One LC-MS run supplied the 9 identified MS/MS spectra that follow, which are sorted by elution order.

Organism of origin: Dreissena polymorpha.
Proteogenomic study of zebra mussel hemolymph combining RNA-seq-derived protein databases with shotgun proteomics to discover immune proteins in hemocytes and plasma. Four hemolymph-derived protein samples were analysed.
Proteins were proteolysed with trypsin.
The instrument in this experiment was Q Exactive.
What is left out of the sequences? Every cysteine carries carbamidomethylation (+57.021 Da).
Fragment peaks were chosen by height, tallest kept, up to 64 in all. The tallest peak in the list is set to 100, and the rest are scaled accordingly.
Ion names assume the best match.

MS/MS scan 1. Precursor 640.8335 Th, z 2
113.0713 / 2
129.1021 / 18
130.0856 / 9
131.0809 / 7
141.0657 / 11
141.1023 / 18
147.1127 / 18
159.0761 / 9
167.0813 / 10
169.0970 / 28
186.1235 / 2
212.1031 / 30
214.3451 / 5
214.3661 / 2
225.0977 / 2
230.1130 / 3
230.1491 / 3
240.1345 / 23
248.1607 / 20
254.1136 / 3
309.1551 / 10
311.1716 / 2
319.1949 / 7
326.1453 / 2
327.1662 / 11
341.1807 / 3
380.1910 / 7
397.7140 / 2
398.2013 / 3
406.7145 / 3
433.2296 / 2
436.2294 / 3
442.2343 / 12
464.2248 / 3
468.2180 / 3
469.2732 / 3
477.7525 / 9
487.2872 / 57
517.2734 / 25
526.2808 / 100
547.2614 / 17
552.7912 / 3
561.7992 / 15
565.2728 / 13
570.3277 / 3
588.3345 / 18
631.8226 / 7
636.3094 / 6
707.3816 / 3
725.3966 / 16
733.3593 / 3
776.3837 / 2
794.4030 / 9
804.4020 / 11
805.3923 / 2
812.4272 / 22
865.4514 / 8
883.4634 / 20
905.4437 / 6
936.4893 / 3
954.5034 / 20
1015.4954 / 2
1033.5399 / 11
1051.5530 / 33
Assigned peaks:
147.1127 → y1+
248.1607 → y2+
319.1949 → y3+
487.2872 → y5+
588.3345 → y6+
725.3966 → y7+
812.4272 → y8+
406.7145 → y8++
883.4634 → y9+
442.2343 → y9++
954.5034 → y10+
477.7525 → y10++
1051.5530 → y11+
526.2808 → y11++
561.7992 → y12++
159.0761 → b2+
230.1130 → b3+
327.1662 → b4+
398.2013 → b5+
129.1021 → y1-H2O+
130.0856 → y1-NH3+
230.1491 → y2-H2O+
469.2732 → y5-H2O+
570.3277 → y6-H2O+
707.3816 → y7-H2O+
397.7140 → y8-H2O++
865.4514 → y9-H2O+
433.2296 → y9-H2O++
936.4893 → y10-H2O+
1033.5399 → y11-H2O+
517.2734 → y11-H2O++
552.7912 → y12-H2O++
141.0657 → b2-H2O+
212.1031 → b3-H2O+
309.1551 → b4-H2O+
380.1910 → b5-H2O+
1015.4954 → b12-H2O+
131.0809 → a2+
631.8226 → parent-H2O++
141.1023 → internal AP-CO
169.0970 → internal AP
225.0977 → internal SH
240.1345 → internal APA
311.1716 → internal APAA
326.1453 → internal SHT
341.1807 → internal TPAA
464.2248 → internal PAASH
565.2728 → internal PAASHT
Matches:
- ASAPAASHTPAATK (99%)

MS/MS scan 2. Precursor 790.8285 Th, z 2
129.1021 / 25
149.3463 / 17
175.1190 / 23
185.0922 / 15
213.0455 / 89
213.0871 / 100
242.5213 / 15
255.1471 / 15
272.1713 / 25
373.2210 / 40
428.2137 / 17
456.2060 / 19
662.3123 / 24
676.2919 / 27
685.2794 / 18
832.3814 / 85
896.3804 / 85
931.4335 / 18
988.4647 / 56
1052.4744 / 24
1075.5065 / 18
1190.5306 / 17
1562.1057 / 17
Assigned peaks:
175.1190 → y1+
272.1713 → y2+
373.2210 → y3+
662.3123 → y6+
896.3804 → y8+
1052.4744 → y10+
676.2919 → y13++
685.2794 → b8+
255.1471 → y2-NH3+
832.3814 → y8-CH4SO+
988.4647 → y10-CH4SO+
1075.5065 → y11-CH4SO+
1190.5306 → y12-CH4SO+
Matches:
- GGDPDSGVSM[+15.9949]SSDTPR (90%)

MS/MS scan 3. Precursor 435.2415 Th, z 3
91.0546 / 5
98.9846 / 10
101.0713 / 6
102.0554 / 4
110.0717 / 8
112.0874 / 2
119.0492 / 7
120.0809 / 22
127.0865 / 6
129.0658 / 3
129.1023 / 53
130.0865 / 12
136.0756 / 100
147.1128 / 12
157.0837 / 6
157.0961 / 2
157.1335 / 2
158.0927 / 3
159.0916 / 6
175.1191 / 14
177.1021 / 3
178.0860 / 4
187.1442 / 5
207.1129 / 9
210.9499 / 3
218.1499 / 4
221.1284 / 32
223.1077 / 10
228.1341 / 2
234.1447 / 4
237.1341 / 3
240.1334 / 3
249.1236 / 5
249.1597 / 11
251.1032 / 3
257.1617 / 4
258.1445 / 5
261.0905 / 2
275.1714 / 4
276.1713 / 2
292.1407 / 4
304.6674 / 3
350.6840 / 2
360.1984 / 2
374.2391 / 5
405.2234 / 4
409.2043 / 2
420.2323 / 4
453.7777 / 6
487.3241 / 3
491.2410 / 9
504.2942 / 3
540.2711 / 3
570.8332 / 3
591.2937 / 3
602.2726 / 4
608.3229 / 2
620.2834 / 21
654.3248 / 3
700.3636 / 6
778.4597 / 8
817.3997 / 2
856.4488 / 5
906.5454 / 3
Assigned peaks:
147.1128 → y1+
275.1714 → y2+
374.2391 → y3+
487.3241 → y4+
778.4597 → y7+
906.5454 → y8+
453.7777 → y8++
570.8332 → y10++
251.1032 → b2+
817.3997 → b7+
409.2043 → b7++
129.1023 → y1-H2O+
130.0865 → y1-NH3+
257.1617 → y2-H2O+
258.1445 → y2-NH3+
223.1077 → a2+
228.1341 → internal VQ
276.1713 → internal FK
292.1407 → internal GPH
405.2234 → internal GPHI
420.2323 → internal KGPH
101.0713 → imm Q
110.0717 → imm H
120.0809 → imm F
136.0756 → imm Y
Matches:
- YSFKGPHIVQK (99%)

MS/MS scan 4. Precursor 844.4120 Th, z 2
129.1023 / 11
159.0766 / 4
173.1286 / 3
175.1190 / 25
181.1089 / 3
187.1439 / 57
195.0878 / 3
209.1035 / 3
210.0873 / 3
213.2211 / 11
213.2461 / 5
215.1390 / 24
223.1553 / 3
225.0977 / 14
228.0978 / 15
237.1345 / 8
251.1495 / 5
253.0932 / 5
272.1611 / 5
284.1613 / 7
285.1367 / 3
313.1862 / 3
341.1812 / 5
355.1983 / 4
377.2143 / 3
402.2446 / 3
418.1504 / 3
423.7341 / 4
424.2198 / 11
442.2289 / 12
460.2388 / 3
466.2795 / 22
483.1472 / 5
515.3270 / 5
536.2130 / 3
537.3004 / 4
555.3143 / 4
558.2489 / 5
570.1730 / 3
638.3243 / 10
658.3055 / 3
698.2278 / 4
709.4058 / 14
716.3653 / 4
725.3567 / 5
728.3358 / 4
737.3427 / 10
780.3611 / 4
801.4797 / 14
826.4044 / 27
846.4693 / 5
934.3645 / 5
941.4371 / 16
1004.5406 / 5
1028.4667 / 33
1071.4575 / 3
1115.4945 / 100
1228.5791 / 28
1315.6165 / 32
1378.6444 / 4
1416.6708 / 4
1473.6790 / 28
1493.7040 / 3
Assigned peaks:
175.1190 → y1+
466.2795 → y3+
638.3243 → y5+
725.3567 → y6+
826.4044 → y7+
941.4371 → y8+
1028.4667 → y9+
1115.4945 → y10+
558.2489 → y10++
1228.5791 → y11+
1315.6165 → y12+
658.3055 → y12++
1416.6708 → y13+
1473.6790 → y14+
737.3427 → y14++
215.1390 → b2+
272.1611 → b3+
460.2388 → b5+
728.3358 → y14-H2O++
355.1983 → b4-H2O+
442.2289 → b5-H2O+
555.3143 → b6-H2O+
187.1439 → a2+
159.0766 → internal GT
Matches:
- TLGTSISSDTSGDYKR (99%)

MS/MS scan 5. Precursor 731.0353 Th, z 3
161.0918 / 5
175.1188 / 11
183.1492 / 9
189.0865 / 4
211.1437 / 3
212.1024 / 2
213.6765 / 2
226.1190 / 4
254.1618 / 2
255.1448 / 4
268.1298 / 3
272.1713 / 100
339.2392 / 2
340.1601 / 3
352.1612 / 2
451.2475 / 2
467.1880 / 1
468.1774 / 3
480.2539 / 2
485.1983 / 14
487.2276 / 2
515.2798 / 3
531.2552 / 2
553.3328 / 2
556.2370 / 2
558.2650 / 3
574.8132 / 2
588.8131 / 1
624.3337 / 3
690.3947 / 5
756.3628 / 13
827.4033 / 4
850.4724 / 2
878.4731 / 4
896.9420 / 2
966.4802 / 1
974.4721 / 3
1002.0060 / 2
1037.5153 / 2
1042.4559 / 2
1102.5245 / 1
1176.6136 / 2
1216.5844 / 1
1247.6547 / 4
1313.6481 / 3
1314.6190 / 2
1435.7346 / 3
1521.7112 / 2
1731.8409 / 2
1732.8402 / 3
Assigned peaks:
175.1188 → y1+
272.1713 → y2+
531.2552 → y5+
756.3628 → y7+
827.4033 → y8+
974.4721 → y9+
1102.5245 → y10+
1216.5844 → y11+
896.9420 → y16++
1002.0060 → y18++
189.0865 → b2+
878.4731 → b8+
1435.7346 → b13+
254.1618 → y2-H2O+
255.1448 → y2-NH3+
268.1298 → b3-H2O+
161.0918 → a2+
183.1492 → internal PI-CO
211.1437 → internal PI
212.1024 → internal PN
226.1190 → internal PQ
339.2392 → internal PIK
340.1601 → internal PNQ
352.1612 → internal VDH
480.2539 → internal KVDH
485.1983 → internal PQGSD
487.2276 → internal PNQF
553.3328 → internal PIKVD
558.2650 → internal PNQFA
690.3947 → internal PIKVDH
Matches:
- STPIKVDHPNQFAPQGSDPR (99%)

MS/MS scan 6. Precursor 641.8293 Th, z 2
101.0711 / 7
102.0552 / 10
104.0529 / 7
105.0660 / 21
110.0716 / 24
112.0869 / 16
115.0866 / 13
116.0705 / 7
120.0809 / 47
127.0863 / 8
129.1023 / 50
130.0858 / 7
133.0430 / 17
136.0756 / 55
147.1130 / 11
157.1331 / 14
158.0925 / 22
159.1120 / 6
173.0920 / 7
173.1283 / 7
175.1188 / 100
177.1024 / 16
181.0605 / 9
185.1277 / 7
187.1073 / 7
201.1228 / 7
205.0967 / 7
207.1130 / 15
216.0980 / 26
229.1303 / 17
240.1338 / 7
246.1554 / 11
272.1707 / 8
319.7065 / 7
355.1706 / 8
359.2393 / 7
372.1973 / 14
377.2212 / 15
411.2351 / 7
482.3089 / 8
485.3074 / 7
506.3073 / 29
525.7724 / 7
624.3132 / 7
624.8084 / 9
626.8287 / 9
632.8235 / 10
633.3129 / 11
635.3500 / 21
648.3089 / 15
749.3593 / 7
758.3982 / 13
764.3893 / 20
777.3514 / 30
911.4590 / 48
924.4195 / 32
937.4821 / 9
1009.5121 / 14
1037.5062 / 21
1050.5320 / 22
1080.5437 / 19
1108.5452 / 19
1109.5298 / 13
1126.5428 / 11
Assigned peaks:
175.1188 → y1+
246.1554 → y2+
359.2393 → y3+
506.3073 → y4+
635.3500 → y5+
764.3893 → y6+
911.4590 → y7+
216.0980 → b2+
372.1973 → b3+
648.3089 → b5+
777.3514 → b6+
924.4195 → b7+
1037.5062 → b8+
1108.5452 → b9+
158.0925 → y1-NH3+
229.1303 → y2-NH3+
1050.5320 → y8-NH3+
525.7724 → y8-NH3++
355.1706 → b3-NH3+
749.3593 → a6+
1009.5121 → a8+
1080.5437 → a9+
632.8235 → parent-H2O++
633.3129 → parent-NH3++
157.1331 → internal LA-CO
185.1277 → internal LA
101.0711 → imm Q
102.0552 → imm E
112.0869 → imm R-NH3
120.0809 → imm F
Matches:
- SQRFEEFLAR (99%)

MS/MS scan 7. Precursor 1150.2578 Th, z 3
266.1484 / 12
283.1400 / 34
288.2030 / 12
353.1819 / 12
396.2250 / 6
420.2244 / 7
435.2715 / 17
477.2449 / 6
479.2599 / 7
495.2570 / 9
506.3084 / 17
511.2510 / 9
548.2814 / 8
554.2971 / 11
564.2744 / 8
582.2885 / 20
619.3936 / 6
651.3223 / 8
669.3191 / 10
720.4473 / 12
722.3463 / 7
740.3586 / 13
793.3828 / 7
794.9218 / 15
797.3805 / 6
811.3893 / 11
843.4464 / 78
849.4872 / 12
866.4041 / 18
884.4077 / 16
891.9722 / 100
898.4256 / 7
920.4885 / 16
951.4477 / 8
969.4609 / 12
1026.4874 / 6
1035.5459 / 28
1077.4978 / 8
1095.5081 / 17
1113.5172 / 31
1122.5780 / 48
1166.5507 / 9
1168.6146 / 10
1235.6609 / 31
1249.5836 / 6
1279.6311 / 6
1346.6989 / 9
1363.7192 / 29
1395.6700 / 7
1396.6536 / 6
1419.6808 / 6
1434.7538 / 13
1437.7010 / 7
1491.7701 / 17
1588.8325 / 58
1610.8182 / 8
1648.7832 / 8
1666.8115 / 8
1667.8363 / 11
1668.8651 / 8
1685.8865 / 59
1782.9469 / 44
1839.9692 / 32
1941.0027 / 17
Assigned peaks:
288.2030 → y2+
435.2715 → y3+
506.3084 → y4+
619.3936 → y5+
720.4473 → y6+
849.4872 → y7+
1035.5459 → y9+
1122.5780 → y10+
1235.6609 → y11+
1363.7192 → y12+
1434.7538 → y13+
1491.7701 → y14+
1588.8325 → y15+
794.9218 → y15++
1685.8865 → y16+
843.4464 → y16++
1782.9469 → y17+
891.9722 → y17++
1839.9692 → y18+
920.4885 → y18++
1941.0027 → y19+
1168.6146 → y23++
495.2570 → b6+
582.2885 → b7+
740.3586 → b9+
811.3893 → b10+
898.4256 → b11+
969.4609 → b12+
1026.4874 → b13+
1113.5172 → b14+
1666.8115 → b20+
1346.6989 → y12-NH3+
1668.8651 → y16-NH3+
477.2449 → b6-H2O+
564.2744 → b7-H2O+
722.3463 → b9-H2O+
793.3828 → b10-H2O+
951.4477 → b12-H2O+
1095.5081 → b14-H2O+
1249.5836 → b16-H2O+
1648.7832 → b20-H2O+
554.2971 → a7+
266.1484 → internal APP
283.1400 → internal PGQ
353.1819 → internal PPAS
396.2250 → internal PGQL
420.2244 → internal PPPGA
511.2510 → internal PPASGT
548.2814 → internal PPPGAQ
Matches:
- TGAPPASGTASAGSPGQLTGPPPGAQLSGEETLAFLR (90%)

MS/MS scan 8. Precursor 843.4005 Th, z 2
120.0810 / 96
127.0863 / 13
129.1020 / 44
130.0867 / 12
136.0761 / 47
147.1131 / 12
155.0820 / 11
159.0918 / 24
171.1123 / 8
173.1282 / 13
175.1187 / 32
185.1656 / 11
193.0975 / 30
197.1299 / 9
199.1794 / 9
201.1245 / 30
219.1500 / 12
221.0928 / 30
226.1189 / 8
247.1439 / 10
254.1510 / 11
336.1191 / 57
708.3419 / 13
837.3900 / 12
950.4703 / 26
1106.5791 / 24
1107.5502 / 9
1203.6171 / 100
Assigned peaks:
175.1187 → y1+
708.3419 → y5+
837.3900 → y6+
950.4703 → y7+
1106.5791 → y9+
1203.6171 → y10+
221.0928 → b2+
336.1191 → b3+
193.0975 → a2+
127.0863 → internal PG-CO
155.0820 → internal PG
254.1510 → internal PGV
120.0810 → imm F
136.0761 → imm Y
159.0918 → imm W
Matches:
- GYDFPGVLEWFAER (99%)

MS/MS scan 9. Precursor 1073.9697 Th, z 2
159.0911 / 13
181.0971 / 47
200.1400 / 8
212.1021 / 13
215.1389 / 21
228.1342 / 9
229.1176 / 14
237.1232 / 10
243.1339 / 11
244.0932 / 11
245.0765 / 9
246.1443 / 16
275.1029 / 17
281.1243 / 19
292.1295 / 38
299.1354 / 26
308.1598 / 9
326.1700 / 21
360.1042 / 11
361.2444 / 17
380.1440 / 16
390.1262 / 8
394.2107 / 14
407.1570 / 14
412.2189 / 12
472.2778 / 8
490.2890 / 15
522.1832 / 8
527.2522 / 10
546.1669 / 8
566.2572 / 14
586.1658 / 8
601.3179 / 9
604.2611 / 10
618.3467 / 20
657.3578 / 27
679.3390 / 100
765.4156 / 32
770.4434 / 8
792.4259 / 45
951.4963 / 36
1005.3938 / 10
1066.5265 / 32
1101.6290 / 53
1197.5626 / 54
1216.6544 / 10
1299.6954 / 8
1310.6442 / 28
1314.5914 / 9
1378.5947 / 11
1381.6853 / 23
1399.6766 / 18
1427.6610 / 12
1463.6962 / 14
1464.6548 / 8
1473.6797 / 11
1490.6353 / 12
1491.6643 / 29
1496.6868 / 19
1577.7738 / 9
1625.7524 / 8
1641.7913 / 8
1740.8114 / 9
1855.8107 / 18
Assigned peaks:
361.2444 → y3+
490.2890 → y4+
618.3467 → y5+
765.4156 → y6+
951.4963 → y7+
1066.5265 → y8+
1197.5626 → y9+
1310.6442 → y10+
1381.6853 → y11+
1625.7524 → y13+
1855.8107 → y15+
292.1295 → b2+
407.1570 → b3+
522.1832 → b4+
472.2778 → y4-H2O+
601.3179 → y5-NH3+
275.1029 → b2-NH3+
390.1262 → b3-NH3+
360.1042 → internal DDE
159.0911 → imm W
Matches:
- YQDDEDALMDWFQETIK (99%)